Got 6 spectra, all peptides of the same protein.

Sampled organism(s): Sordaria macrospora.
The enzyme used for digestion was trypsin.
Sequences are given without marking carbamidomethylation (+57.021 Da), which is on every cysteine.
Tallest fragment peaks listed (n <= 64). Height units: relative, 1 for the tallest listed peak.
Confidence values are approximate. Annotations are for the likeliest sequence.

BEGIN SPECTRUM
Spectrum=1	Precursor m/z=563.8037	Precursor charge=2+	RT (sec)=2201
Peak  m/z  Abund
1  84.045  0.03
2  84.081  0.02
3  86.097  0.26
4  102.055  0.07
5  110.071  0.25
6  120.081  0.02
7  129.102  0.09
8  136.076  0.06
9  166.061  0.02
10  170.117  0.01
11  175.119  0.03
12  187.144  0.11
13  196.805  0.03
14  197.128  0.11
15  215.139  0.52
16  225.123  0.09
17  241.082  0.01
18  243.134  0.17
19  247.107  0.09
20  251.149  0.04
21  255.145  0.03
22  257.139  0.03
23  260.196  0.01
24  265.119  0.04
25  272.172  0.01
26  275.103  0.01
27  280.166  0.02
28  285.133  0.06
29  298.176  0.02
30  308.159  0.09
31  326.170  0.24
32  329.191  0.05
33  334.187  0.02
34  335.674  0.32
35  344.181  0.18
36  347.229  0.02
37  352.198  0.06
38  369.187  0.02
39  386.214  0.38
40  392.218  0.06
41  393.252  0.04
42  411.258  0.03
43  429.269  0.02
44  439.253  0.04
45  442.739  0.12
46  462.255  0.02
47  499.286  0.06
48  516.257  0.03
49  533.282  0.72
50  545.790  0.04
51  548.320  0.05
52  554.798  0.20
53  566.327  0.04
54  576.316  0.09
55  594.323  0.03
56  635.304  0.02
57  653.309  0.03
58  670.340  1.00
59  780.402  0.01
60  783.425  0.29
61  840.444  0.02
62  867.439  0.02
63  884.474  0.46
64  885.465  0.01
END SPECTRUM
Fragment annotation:
- 175.119: y1
- 272.172: y2
- 329.191: y3
- 386.214: y4
- 533.282: y5
- 670.340: y6
- 335.674: y6^2
- 783.425: y7
- 392.218: y7^2
- 884.474: y8
- 442.739: y8^2
- 499.286: y9^2
- 243.134: b2
- 344.181: b3
- 594.323: b5
- 255.145: y2-NH3
- 369.187: y4-NH3
- 516.257: y5-NH3
- 653.309: y6-NH3
- 867.439: y8-NH3
- 225.123: b2-H2O
- 326.170: b3-H2O
- 439.253: b4-H2O
- 576.316: b5-H2O
- 780.402: b7-H2O
- 102.055: a1
- 215.139: a2
- 566.327: a5
- 554.798: prec-H2O^2
- 251.149: int(IH)
- 257.139: int(HF-CO)
- 285.133: int(HF)
- 334.187: int(TIH-H2O)
- 352.198: int(TIH)
- 84.045: immonium E-H2O
- 86.097: immonium L/I
- 110.071: immonium H
- 120.081: immonium F
Interpretation: ELTIHFGGPR, secure, 99%

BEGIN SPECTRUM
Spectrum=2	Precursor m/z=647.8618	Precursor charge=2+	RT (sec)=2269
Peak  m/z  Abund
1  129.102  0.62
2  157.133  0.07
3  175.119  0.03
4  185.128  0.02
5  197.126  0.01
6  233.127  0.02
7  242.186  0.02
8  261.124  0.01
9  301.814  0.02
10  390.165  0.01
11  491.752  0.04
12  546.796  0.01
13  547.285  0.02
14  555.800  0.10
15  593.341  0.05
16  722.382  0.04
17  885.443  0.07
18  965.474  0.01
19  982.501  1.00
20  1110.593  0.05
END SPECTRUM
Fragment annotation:
- 175.119: y1
- 593.341: y5
- 722.382: y6
- 885.443: y7
- 982.501: y8
- 491.752: y8^2
- 1110.593: y9
- 555.800: y9^2
- 185.128: b2
- 965.474: y8-NH3
- 546.796: y9-H2O^2
- 547.285: y9-NH3^2
- 157.133: a2
- 233.127: int(PY-CO)
- 242.186: int(IK)
- 261.124: int(PY)
- 390.165: int(PYE)
Interpretation: AIKPYESALFR, secure, 99%

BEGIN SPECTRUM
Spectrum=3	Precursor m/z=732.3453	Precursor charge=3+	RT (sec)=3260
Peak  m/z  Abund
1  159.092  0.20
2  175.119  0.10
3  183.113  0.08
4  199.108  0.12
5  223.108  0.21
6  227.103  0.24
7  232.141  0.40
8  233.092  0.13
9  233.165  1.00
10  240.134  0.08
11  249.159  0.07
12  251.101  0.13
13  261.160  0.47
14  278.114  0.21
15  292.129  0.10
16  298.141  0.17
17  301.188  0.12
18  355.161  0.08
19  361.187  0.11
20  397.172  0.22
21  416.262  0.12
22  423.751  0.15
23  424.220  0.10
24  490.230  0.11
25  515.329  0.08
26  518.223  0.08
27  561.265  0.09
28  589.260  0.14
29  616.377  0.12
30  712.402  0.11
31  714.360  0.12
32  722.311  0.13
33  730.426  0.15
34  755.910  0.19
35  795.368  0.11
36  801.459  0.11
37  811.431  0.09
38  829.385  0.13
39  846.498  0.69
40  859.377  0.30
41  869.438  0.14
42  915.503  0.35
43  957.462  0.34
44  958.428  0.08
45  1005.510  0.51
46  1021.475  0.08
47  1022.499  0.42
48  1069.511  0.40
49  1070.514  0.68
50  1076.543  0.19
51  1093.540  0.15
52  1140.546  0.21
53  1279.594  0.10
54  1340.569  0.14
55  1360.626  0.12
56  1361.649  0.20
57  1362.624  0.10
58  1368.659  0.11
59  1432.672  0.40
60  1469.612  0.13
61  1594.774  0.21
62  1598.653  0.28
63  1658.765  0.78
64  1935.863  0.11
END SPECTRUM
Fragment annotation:
- 175.119: y1
- 232.141: y2
- 722.311: y6
- 859.377: y7
- 1069.511: y9
- 1140.546: y10
- 1360.626: y12
- 829.385: y15^2
- 261.160: b2
- 424.220: b3
- 1005.510: y9-CH4SO
- 1076.543: y10-CH4SO
- 233.165: a2
- 292.129: int(AGY)
- 298.141: int(PEA)
- 355.161: int(PEAG)
- 518.223: int(PEAGY)
- 589.260: int(PEAGYA)
Interpretation: FIYNPEAGYAPIHEVM[+15.9949]DGR, secure, 99%
Another precursor seems to contribute: ALGFDHHCTTEAEEWEVNANTVIQR (4+), giving y3 416.262, y4 515.329, y5 616.377, y7 801.459, y8 915.503, b12 1340.569, b13 1469.612, b14 1598.653

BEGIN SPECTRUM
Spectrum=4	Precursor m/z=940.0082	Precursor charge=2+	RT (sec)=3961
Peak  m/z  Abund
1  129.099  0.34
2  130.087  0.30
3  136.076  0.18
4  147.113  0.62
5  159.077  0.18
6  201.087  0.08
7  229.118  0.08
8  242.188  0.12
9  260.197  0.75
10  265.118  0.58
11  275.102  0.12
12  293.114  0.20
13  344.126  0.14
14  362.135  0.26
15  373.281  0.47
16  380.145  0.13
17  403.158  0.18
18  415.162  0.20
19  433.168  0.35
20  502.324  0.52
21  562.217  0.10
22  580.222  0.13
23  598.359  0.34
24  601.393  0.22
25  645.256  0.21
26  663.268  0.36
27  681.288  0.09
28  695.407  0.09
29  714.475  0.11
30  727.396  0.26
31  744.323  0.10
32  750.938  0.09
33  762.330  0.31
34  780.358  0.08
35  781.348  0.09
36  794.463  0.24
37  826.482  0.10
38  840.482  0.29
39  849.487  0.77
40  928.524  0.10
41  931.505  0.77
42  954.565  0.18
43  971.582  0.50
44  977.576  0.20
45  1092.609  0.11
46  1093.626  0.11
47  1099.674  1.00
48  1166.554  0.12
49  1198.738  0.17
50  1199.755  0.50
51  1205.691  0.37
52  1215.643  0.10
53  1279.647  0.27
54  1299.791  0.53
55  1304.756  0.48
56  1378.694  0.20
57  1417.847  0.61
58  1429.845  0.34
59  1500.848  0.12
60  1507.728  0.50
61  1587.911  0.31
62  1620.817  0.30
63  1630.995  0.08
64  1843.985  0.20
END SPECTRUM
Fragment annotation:
- 147.113: y1
- 260.197: y2
- 373.281: y3
- 502.324: y4
- 601.393: y5
- 714.475: y6
- 971.582: y8
- 1099.674: y9
- 1198.738: y10
- 1299.791: y11
- 293.114: b2
- 380.145: b3
- 580.222: b5
- 130.087: y1-NH3
- 242.188: y2-H2O
- 275.102: b2-H2O
- 362.135: b3-H2O
- 433.168: b4-H2O
- 562.217: b5-H2O
- 663.268: b6-H2O
- 762.330: b7-H2O
- 265.118: a2
- 159.077: int(SA)
- 201.087: int(AE)
- 229.118: int(VE)
- 136.076: immonium Y
Interpretation: EYSAETVKEQLVEIIK, secure, 99%

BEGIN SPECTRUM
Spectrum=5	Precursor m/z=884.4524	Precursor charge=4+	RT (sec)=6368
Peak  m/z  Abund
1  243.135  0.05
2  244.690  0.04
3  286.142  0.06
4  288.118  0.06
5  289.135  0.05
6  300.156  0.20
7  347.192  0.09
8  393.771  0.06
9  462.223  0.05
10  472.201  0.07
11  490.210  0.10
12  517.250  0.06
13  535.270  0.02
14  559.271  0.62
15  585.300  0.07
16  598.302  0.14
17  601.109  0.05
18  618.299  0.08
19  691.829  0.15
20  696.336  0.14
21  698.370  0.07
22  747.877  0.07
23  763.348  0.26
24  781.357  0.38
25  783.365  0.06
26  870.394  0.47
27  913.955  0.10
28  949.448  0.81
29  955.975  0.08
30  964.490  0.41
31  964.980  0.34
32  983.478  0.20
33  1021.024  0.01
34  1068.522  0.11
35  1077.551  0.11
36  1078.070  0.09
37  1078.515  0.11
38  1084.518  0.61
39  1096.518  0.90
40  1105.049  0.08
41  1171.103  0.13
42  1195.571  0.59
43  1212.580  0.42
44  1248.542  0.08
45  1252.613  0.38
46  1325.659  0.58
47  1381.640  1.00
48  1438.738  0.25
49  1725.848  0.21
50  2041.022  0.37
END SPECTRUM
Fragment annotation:
- 347.192: y3
- 462.223: y4
- 559.271: y5
- 696.336: y6
- 783.365: y7
- 870.394: y8
- 983.478: y9
- 1084.518: y10
- 1212.580: y11
- 1325.659: y12
- 1438.738: y13
- 1725.848: y16
- 913.955: y17^2
- 964.490: y18^2
- 2041.022: y19
- 1021.024: y19^2
- 1077.551: y20^2
- 243.135: b2
- 517.250: b4
- 618.299: b5
- 781.357: b6
- 949.448: b8
- 1096.518: b9
- 1195.571: b10
- 598.302: b10^2
- 1252.613: b11
- 1381.640: b12
- 747.877: b13^2
- 955.975: y18-NH3^2
- 763.348: b6-H2O
- 1078.515: b9-H2O
- 1068.522: a9
- 288.118: int(SAE)
- 300.156: int(GEL)
Interpretation: ELHHTYPAFVGELITTSAELLQTLSSHPDAEK, secure, 99%

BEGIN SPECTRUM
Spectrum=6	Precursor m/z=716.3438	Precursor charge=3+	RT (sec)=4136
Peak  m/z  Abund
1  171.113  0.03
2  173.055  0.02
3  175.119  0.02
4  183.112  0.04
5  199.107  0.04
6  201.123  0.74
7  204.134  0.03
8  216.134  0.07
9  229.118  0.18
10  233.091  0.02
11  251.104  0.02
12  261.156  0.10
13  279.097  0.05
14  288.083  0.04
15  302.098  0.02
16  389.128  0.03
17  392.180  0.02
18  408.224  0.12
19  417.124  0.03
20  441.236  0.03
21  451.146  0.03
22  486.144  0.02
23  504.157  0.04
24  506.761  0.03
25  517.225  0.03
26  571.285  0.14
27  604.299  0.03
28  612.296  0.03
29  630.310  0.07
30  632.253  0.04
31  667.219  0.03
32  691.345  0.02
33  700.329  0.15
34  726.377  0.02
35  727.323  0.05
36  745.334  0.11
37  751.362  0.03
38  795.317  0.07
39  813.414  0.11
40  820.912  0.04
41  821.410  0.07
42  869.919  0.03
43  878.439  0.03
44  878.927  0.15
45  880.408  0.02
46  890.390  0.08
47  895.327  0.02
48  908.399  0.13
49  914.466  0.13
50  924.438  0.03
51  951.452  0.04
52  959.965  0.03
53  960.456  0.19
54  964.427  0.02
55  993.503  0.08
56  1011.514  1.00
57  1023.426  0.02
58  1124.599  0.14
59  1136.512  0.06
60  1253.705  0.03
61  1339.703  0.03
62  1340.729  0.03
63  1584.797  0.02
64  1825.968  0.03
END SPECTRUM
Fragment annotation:
- 204.134: y2
- 261.156: y3
- 408.224: y4
- 571.285: y5
- 700.329: y6
- 813.414: y7
- 914.466: y8
- 1011.514: y9
- 1124.599: y10
- 820.912: y15^2
- 959.965: y17^2
- 229.118: b2
- 392.180: b3
- 895.327: b8
- 1023.426: b9
- 1136.512: b10
- 993.503: y9-H2O
- 726.377: y13-NH3^2
- 869.919: y16-NH3^2
- 951.452: y17-NH3^2
- 201.123: a2
- 171.113: int(PT-CO)
- 173.055: int(DG)
- 199.107: int(PT)
- 216.134: int(SK)
- 251.104: int(YD-CO)
- 279.097: int(YD)
- 288.083: int(DGD)
- 302.098: int(GDE)
- 389.128: int(GDES)
- 417.124: int(DGDE)
- 441.236: int(PTIE)
- 451.146: int(YDGD)
- 604.299: int(PTIEY)
- 751.362: int(PTIEYF)
Interpretation: DLYDGDESKIPTIEYFGGK, secure, 99%

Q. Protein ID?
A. Fatty acid synthase subunit beta (SMACR_00840, A0A8S8ZKQ6).